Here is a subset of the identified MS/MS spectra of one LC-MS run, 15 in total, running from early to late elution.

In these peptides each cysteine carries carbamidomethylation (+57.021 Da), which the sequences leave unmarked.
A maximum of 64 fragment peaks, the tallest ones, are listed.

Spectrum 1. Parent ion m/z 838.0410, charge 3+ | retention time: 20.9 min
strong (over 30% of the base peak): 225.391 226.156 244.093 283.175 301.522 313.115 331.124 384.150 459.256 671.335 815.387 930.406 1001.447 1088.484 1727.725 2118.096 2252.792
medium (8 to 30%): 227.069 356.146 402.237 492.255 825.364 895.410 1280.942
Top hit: DQSAAGPKEGPEEQSADGSPDGPKGT
Estimated probability: 0.90
Calculated monoisotopic mass: 2511.0997 Da
Precursor error: +0.6 ppm
Fragment matches: int PK at 226.156, b2-NH3 at 227.069, b2 at 244.093, int GPK at 283.175, b3-H2O at 313.115, b3 at 331.124, int PEE at 356.146, b4-H2O at 384.150, y4 at 402.237, y5 at 459.256, y7 at 671.335, y9 at 815.387, y10 at 930.406, y11 at 1001.447, y12 at 1088.484

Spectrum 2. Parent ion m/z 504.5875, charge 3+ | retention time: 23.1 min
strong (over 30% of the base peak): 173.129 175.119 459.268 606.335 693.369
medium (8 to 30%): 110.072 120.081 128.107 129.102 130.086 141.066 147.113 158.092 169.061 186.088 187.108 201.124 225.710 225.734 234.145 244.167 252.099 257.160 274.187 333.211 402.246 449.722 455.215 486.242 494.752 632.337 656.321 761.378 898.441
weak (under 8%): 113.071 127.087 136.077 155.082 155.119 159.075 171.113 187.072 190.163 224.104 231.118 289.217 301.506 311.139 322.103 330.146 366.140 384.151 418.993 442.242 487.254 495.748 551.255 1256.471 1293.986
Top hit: TVAGEGVHETEINR
Estimated probability: 0.90
Calculated monoisotopic mass: 1510.7376 Da
Precursor error: +2.0 ppm
Fragment matches: immonium H at 110.072, y1-NH3 at 158.092, a2 at 173.129, y1 at 175.119, b2 at 201.124, a3 at 244.167, y3 at 402.246, y7²⁺ at 449.722, y5 at 632.337, y12²⁺ at 656.321, y6 at 761.378, y7 at 898.441

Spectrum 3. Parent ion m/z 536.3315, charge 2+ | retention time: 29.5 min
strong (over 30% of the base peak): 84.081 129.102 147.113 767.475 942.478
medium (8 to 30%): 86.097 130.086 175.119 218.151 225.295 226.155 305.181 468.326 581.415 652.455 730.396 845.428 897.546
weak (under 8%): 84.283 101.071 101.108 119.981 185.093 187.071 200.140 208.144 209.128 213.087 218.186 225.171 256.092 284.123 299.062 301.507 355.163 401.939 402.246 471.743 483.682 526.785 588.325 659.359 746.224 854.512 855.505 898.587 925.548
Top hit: RVVLLADSAK
Estimated probability: 0.99
Calculated monoisotopic mass: 1070.6448 Da
Precursor error: +3.4 ppm
Taxon: Streptomyces peucetius
Fragment matches: immonium K-NH3 at 84.081, immonium L/I at 86.097, immonium K at 101.108, y1-H2O at 129.102, y1-NH3 at 130.086, y1 at 147.113, y2-H2O at 200.140, y2 at 218.151, y3 at 305.181, b4 at 468.326, b5 at 581.415, b6 at 652.455, b7 at 767.475, b8 at 854.512, y9-H2O at 897.546, b9 at 925.548
Another precursor seems to contribute: KPDAAWLNR, charge 2, m/z 535.79; its peaks: y1 at 175.119, b2 at 226.155, y3 at 402.246, y4 at 588.325, y5 at 659.359, y6 at 730.396, y7 at 845.428, y8 at 942.478

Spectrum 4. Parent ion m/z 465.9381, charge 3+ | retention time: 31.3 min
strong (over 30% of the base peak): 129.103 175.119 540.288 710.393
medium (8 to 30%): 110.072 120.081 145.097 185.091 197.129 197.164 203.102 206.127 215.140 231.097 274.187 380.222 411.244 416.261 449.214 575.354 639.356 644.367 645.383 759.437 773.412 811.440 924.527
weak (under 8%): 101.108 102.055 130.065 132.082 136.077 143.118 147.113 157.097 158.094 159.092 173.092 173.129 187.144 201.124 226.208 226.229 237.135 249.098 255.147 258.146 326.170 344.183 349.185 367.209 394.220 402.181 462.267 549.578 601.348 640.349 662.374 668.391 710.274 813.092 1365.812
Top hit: KITELTAVEHVR
Estimated probability: 0.99
Calculated monoisotopic mass: 1394.7882 Da
Precursor error: +3.1 ppm
Fragment matches: a1 at 101.108, immonium E at 102.055, immonium H at 110.072, y1-NH3 at 158.094, y1 at 175.119, y3²⁺ at 206.127, y2 at 274.187, int ITE-H2O at 326.170, int ITE at 344.183, y3-NH3 at 394.220, y3 at 411.244, y4 at 540.288, y5 at 639.356, b6-H2O at 668.391, y6 at 710.393, y7 at 811.440, y8 at 924.527

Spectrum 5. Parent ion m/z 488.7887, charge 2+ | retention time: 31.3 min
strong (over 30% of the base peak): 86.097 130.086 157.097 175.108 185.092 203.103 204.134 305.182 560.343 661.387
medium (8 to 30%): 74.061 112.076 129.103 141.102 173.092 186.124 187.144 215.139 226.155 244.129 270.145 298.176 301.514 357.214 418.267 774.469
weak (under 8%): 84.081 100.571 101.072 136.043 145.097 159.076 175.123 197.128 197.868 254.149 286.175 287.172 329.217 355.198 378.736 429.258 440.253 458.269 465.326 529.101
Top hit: TTIAAATISK
Estimated probability: 0.90
Calculated monoisotopic mass: 975.5601 Da
Precursor error: +2.9 ppm
Fragment matches: a1 at 74.061, immonium K-NH3 at 84.081, immonium L/I at 86.097, y1-H2O at 129.103, y1-NH3 at 130.086, int AT-CO at 145.097, int AT at 173.092, a2 at 175.108, b2-H2O at 185.092, int TI-CO at 187.144, int TI-H2O at 197.128, b2 at 203.103, int TI at 215.139, int AAT at 244.129, int TIA at 286.175, b3-H2O at 298.176, y3-H2O at 329.217, int TIAA at 357.214, y8-H2O²⁺ at 378.736, y9-H2O²⁺ at 429.258, b5-H2O at 440.253, b5 at 458.269, y7 at 661.387, y8 at 774.469

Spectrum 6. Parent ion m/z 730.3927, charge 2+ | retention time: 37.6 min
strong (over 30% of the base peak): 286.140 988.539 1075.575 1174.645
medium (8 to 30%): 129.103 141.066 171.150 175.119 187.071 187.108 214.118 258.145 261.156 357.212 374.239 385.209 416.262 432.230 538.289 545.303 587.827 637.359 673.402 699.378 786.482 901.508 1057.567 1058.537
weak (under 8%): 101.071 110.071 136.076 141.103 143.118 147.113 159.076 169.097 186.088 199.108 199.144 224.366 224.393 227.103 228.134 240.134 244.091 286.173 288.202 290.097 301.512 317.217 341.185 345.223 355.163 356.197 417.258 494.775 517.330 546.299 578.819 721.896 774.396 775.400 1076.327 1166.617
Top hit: ADVVSSDLKEAGLR
Estimated probability: 0.99
Calculated monoisotopic mass: 1458.7678 Da
Precursor error: +2.1 ppm
Fragment matches: a2 at 159.076, int VS-H2O at 169.097, int VV-CO at 171.150, y1 at 175.119, b2 at 187.071, int VS at 187.108, int VV at 199.144, a3 at 258.145, b3 at 286.140, y2 at 288.202, int SSD at 290.097, y3 at 345.223, a4 at 357.212, b4 at 385.209, y4 at 416.262, y9²⁺ at 494.775, y10²⁺ at 538.289, y5 at 545.303, y11-H2O²⁺ at 578.819, y11²⁺ at 587.827, y12²⁺ at 637.359, y6 at 673.402, y7 at 786.482, y8 at 901.508, y9 at 988.539, y10-H2O at 1057.567, y10-NH3 at 1058.537, y10 at 1075.575, y11 at 1174.645

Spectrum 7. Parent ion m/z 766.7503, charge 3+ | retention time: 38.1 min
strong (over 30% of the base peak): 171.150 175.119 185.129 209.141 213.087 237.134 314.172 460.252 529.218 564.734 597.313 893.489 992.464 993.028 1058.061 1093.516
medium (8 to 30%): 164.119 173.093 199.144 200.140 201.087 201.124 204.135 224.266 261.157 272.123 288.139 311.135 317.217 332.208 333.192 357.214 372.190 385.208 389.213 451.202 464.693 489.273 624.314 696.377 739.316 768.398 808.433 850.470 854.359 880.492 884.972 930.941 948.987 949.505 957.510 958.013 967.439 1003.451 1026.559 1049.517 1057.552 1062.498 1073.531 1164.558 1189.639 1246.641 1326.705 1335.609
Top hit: ALEAQGINVRPGPDALVHAQNK
Estimated probability: 0.99
Calculated monoisotopic mass: 2297.2240 Da
Precursor error: +2.2 ppm
Fragment matches: b2 at 185.129, y2 at 261.157, b3 at 314.172, a4 at 357.214, y3-NH3 at 372.190, b4 at 385.208, y3 at 389.213, int HAQN at 451.202, y4 at 460.252, y5 at 597.313, y6 at 696.377, y15²⁺ at 808.433, y8 at 880.492, y17-NH3²⁺ at 884.972, y17²⁺ at 893.489, y18-NH3²⁺ at 948.987, y18²⁺ at 957.510, y18²⁺ isotope at 958.013, y19²⁺ at 993.028, y20²⁺ at 1057.552, y20²⁺ isotope at 1058.061, b12-NH3 at 1189.639, y12 at 1246.641

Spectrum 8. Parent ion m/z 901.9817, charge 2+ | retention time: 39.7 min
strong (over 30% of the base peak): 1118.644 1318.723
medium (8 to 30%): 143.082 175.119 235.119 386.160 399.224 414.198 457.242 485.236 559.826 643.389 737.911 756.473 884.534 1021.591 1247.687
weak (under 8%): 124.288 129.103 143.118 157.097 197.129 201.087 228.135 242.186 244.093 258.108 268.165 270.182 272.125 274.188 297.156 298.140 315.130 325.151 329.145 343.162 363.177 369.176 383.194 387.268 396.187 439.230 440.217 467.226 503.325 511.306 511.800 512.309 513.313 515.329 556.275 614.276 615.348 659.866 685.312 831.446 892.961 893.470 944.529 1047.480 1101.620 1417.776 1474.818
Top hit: AAADGVAEPHQLQQLVR
Estimated probability: 0.99
Calculated monoisotopic mass: 1801.9435 Da
Precursor error: +3.0 ppm
Fragment matches: int GV-CO at 129.103, b2 at 143.082, int GV at 157.097, y1 at 175.119, int AE at 201.087, int GVA at 228.135, int PH at 235.119, int ADG at 244.093, int AAD at 258.108, int DGV at 272.125, y2 at 274.188, int AEP at 298.140, int AADG at 315.130, b4 at 329.145, int ADGV at 343.162, int PHQ at 363.177, y3 at 387.268, a6 at 457.242, b6-H2O at 467.226, b6 at 485.236, y4 at 515.329, b7 at 556.275, y9²⁺ at 559.826, y10-H2O²⁺ at 615.348, y5 at 643.389, y11²⁺ at 659.866, b8 at 685.312, y13²⁺ at 737.911, y6 at 756.473, y7 at 884.534, p-NH3²⁺ at 893.470, y8 at 1021.591, b11 at 1047.480, y9-NH3 at 1101.620, y9 at 1118.644, y10 at 1247.687, y11 at 1318.723, y13 at 1474.818

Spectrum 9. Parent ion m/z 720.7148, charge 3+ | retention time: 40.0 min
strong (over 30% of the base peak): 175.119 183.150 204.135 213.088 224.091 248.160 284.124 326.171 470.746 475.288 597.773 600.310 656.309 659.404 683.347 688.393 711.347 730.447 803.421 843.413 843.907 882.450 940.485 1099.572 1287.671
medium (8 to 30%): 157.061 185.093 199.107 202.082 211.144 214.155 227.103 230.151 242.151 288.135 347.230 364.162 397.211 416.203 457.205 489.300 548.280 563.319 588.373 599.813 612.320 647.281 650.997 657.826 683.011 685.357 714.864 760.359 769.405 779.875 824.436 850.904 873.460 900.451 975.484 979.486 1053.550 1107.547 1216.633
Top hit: IPDAPEHIAYIHDAQAAVTK
Estimated probability: 0.90
Calculated monoisotopic mass: 2159.1011 Da
Precursor error: +9.9 ppm
Taxon: Streptomyces peucetius
Fragment matches: a2 at 183.150, b2 at 211.144, y2-H2O at 230.151, int AAV at 242.151, y2 at 248.160, int PDA at 284.124, b3 at 326.171, y3 at 347.230, int PEH at 364.162, b4 at 397.211, y9²⁺ at 470.746, y5 at 489.300, int PEHIA at 548.280, y11-H2O²⁺ at 599.813, y11-NH3²⁺ at 600.310, y17³⁺ at 612.320, int PDAPEH at 647.281, y19³⁺ at 683.011, y19³⁺ isotope at 683.347, y7 at 688.393, int PEHIAY at 711.347, b7 at 760.359, y14²⁺ at 769.405, y8 at 803.421, b8 at 873.460, y16²⁺ at 882.450, y9 at 940.485, y18²⁺ at 975.484, y10 at 1053.550, b10 at 1107.547, y11 at 1216.633, y12 at 1287.671

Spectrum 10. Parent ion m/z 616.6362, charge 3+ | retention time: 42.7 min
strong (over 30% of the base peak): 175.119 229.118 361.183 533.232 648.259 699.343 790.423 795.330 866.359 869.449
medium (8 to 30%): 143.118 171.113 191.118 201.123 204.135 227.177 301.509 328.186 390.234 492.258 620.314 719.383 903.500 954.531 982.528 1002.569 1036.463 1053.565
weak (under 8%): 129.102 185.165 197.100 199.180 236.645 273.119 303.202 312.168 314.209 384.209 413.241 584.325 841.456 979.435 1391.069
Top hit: VRAEGADLGLAFDGDADR
Estimated probability: 0.99
Calculated monoisotopic mass: 1846.8810 Da
Precursor error: +3.1 ppm
Taxon: Streptomyces peucetius
Fragment matches: int LG-CO at 143.118, int LG at 171.113, y1 at 175.119, int DL-CO at 201.123, int DL at 229.118, y2-NH3 at 273.119, y3 at 361.183, y5 at 533.232, b6 at 584.325, y6 at 648.259, b7 at 699.343, y7 at 795.330, a9 at 841.456, y8 at 866.359, b9 at 869.449, a10 at 954.531, y9 at 979.435, b10 at 982.528, y10 at 1036.463, b11 at 1053.565

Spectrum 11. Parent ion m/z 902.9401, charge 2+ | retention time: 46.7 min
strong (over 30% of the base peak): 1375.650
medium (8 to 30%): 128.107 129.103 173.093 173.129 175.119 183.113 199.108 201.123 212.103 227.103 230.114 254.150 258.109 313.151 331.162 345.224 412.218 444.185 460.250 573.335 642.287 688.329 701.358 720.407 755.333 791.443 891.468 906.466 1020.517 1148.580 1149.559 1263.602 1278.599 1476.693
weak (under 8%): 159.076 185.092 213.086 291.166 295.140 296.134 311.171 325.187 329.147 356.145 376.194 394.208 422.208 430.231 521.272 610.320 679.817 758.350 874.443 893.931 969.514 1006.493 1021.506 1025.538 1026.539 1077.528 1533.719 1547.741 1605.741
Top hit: VTAGTPEENDAFLDAVR
Estimated probability: 0.99
Calculated monoisotopic mass: 1803.8639 Da
Precursor error: +1.0 ppm
Taxon: Streptomyces peucetius
Fragment matches: int GT at 159.076, int TA at 173.093, a2 at 173.129, y1 at 175.119, b2-H2O at 183.113, int TP at 199.108, b2 at 201.123, int TAG-H2O at 212.103, int PE at 227.103, int TAG at 230.114, b3-H2O at 254.150, b4-H2O at 311.171, int TAGT at 331.162, y3 at 345.224, int PEE at 356.145, b5-H2O at 412.218, b5 at 430.231, y4 at 460.250, y5 at 573.335, y12-NH3²⁺ at 679.817, y12²⁺ at 688.329, y6 at 720.407, y14-H2O²⁺ at 758.350, y7 at 791.443, p-H2O²⁺ at 893.931, y8 at 906.466, y9 at 1020.517, y10 at 1149.559, y11 at 1278.599, y12 at 1375.650, y13 at 1476.693, y14 at 1533.719

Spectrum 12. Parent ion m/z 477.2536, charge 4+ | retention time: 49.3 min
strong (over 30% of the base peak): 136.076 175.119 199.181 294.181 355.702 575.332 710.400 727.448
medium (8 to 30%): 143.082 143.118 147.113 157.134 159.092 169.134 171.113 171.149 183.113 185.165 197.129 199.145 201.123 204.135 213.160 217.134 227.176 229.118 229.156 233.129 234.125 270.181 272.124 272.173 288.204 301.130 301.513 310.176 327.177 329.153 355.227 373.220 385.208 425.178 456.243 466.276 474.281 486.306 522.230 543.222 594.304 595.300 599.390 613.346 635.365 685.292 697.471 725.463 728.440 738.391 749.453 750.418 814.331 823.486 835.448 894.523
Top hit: GTHEPYEVVALPFYKR
Estimated probability: 0.99
Calculated monoisotopic mass: 1904.9785 Da
Precursor error: +3.6 ppm
Taxon: Streptomyces peucetius
Fragment matches: immonium Y at 136.076, y1 at 175.119, int VVA at 270.181, y5²⁺ at 355.702, b4 at 425.178, y3 at 466.276, b5 at 522.230, y4 at 613.346, b6 at 685.292, y5 at 710.400, b7 at 814.331, y6 at 823.486, y7 at 894.523

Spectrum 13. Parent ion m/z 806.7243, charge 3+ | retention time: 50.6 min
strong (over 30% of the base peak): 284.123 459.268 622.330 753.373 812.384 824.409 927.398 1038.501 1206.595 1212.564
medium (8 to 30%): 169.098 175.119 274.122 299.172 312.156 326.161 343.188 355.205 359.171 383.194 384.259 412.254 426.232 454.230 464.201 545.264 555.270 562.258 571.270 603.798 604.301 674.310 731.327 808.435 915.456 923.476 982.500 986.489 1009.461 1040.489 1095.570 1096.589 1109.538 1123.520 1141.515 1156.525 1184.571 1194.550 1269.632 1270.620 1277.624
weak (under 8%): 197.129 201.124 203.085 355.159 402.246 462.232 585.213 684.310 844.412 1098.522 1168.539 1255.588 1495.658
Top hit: WRPDEQDLTAPADVAMYGGVAR
Estimated probability: 0.99
Calculated monoisotopic mass: 2417.1434 Da
Precursor error: +3.2 ppm
Fragment matches: int AP at 169.098, y1 at 175.119, int AM at 203.085, int PAD at 284.123, b2-NH3 at 326.161, b2 at 343.188, int APAD at 355.159, int PADV at 383.194, y4 at 402.246, int PADVA at 454.230, y5 at 459.268, b7²⁺ at 464.201, b4 at 555.270, b9-H2O²⁺ at 562.258, b9²⁺ at 571.270, int PDEQD at 585.213, y12²⁺ at 603.798, y12²⁺ isotope at 604.301, y6 at 622.330, b5 at 684.310, y7 at 753.373, y8 at 824.409, y9 at 923.476, b7 at 927.398, y10 at 1038.501, b8 at 1040.489, y11 at 1109.538, b9-H2O at 1123.520, b9 at 1141.515, a10 at 1184.571, b10-H2O at 1194.550, y12 at 1206.595, b10 at 1212.564, y13 at 1277.624, b13 at 1495.658

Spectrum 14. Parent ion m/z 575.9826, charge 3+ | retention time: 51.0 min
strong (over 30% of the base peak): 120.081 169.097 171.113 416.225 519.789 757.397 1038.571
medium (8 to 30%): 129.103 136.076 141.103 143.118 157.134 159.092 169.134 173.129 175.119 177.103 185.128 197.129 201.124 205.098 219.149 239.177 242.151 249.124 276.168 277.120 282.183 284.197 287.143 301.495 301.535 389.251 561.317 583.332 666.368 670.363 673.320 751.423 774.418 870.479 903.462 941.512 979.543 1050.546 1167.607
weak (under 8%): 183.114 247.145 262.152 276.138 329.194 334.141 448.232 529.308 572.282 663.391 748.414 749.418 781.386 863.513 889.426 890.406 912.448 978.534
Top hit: LGLAGFEPAISSGHLTR
Estimated probability: 0.99
Calculated monoisotopic mass: 1724.9210 Da
Precursor error: +2.9 ppm
Fragment matches: immonium F at 120.081, int PA-CO at 141.103, a2 at 143.118, int LA-CO at 157.134, int PA at 169.097, b2 at 171.113, int IS-CO at 173.129, y1 at 175.119, int GF-CO at 177.103, int IS-H2O at 183.114, int LA at 185.128, int IS at 201.124, int GF at 205.098, int GLA at 242.151, int FE-CO at 249.124, y2 at 276.168, int FE at 277.120, int PAI at 282.183, b3 at 284.197, int GFE at 334.141, y3 at 389.251, y10²⁺ at 519.789, y5 at 583.332, y6 at 670.363, y7 at 757.397, y8 at 870.479, y9 at 941.512, y10 at 1038.571, y11 at 1167.607

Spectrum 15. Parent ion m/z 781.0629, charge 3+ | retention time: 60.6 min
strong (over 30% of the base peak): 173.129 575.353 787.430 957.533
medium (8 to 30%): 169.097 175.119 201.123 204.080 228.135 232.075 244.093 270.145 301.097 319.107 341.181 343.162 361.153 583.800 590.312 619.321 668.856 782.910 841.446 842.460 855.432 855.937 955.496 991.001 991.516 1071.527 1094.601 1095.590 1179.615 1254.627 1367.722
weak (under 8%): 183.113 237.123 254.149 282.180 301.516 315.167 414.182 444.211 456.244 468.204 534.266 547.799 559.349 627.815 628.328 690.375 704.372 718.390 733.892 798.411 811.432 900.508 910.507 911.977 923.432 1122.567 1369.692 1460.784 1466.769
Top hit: SLCASINEVICHGIPDSTVLR
Estimated probability: 0.99
Calculated monoisotopic mass: 2340.1566 Da
Precursor error: +4.4 ppm
Taxon: Streptomyces peucetius
Fragment matches: a2 at 173.129, y1 at 175.119, b2-H2O at 183.113, b2 at 201.123, int CA-CO at 204.080, int IN at 228.135, int CA at 232.075, int NE at 244.093, int CAS-H2O at 301.097, int SIN at 315.167, int CAS at 319.107, int NEV at 343.162, b3 at 361.153, b4-H2O at 414.182, int SINE at 444.211, int INEV at 456.244, int ICHG at 468.204, y10²⁺ at 547.799, y5 at 575.353, y11²⁺ at 627.815, y6 at 690.375, y13²⁺ at 733.892, y7 at 787.430, y14²⁺ at 798.411, y15²⁺ at 855.432, y15²⁺ isotope at 855.937, y8 at 900.508, y16²⁺ at 911.977, y17²⁺ at 955.496, y9 at 957.533, y18²⁺ at 991.001, y10 at 1094.601, y11 at 1254.627, y12 at 1367.722, y13 at 1466.769

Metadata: The sample was obtained from Streptomyces peucetius subsp. caesius. The digestion used trypsin. Acquired on Q Exactive HF with HCD.